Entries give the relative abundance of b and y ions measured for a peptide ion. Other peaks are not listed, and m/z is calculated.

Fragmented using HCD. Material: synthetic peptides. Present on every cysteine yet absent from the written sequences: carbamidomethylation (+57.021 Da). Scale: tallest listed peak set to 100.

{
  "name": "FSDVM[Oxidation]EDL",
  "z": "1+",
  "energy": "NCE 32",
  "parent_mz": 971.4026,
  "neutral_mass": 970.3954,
  "peakList": [[132.10,4,"y1"],[235.11,10,"b2"],[350.13,100,"b3"],[449.20,18,"b4"],[523.21,25,"y4"],[596.24,12,"b5"],[622.28,3,"y5"],[725.28,4,"b6"],[840.31,4,"b7"]]
}

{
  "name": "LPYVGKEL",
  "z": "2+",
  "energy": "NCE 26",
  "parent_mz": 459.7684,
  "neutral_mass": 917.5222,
  "peakList": [[132.10,3,"y1"],[211.14,10,"b2"],[354.70,3,"y6(2+)"],[374.21,3,"b3"],[389.24,2,"y3"],[394.22,4,"b7(2+)"],[403.23,100,"y7(2+)"],[446.26,13,"y4"],[473.28,2,"b4"],[530.30,1,"b5"],[545.33,16,"y5"],[658.39,1,"b6"],[708.39,25,"y6"],[787.43,2,"b7"],[805.45,19,"y7"]]
}

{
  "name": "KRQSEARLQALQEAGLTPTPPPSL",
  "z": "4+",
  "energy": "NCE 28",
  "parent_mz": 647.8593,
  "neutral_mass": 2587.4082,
  "peakList": [[132.10,31,"y1"],[219.13,7,"y2"],[316.19,15,"y3"],[413.24,26,"y4"],[470.60,9,"b12(3+)"],[510.29,100,"y5"],[513.62,24,"b13(3+)"],[537.30,9,"b14(3+)"],[549.31,4,"b9(2+)"],[556.30,19,"b15(3+)"],[584.83,6,"b10(2+)"],[611.34,6,"y6"],[627.68,62,"b17(3+)"],[629.34,7,"b5"],[641.37,16,"b11(2+)"],[693.72,3,"b19(3+)"],[705.40,24,"b12(2+)"],[708.39,13,"y7"],[758.42,5,"b21(3+)"],[769.92,32,"b13(2+)"],[805.44,25,"b14(2+)"],[809.44,7,"y8"],[833.95,93,"b15(2+)"],[890.49,48,"b16(2+)"],[941.02,23,"b17(2+)"],[1040.07,6,"b19(2+)"]]
}

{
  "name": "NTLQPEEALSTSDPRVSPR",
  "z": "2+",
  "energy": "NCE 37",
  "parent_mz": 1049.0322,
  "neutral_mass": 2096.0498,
  "peakList": [[175.12,5,"y1"],[216.10,26,"b2"],[272.17,3,"y2"],[329.18,12,"b3"],[359.20,3,"y3"],[457.24,3,"b4"],[458.27,5,"y4"],[643.35,3,"y12(2+)"],[711.43,100,"y6"],[812.38,1,"b7"],[820.92,4,"y15(2+)"],[996.50,2,"b9"],[1101.56,2,"y10"],[1386.64,2,"b13"],[1414.73,1,"y13"],[1640.82,5,"y15"]]
}

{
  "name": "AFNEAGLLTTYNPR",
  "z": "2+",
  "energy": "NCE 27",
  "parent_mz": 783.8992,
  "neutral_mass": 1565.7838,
  "peakList": [[175.12,2,"y1"],[219.11,11,"b2"],[272.17,20,"y2"],[333.16,12,"b3"],[386.21,13,"y3"],[462.20,15,"b4"],[533.24,7,"b5"],[549.28,15,"y4"],[553.30,1,"y10(2+)"],[590.26,6,"b6"],[650.33,29,"y5"],[703.34,10,"b7"],[751.37,84,"y6"],[816.43,6,"b8"],[864.46,88,"y7"],[917.47,2,"b9"],[977.54,23,"y8"],[1034.56,100,"y9"],[1105.60,58,"y10"],[1234.64,17,"y11"],[1348.69,11,"y12"]]
}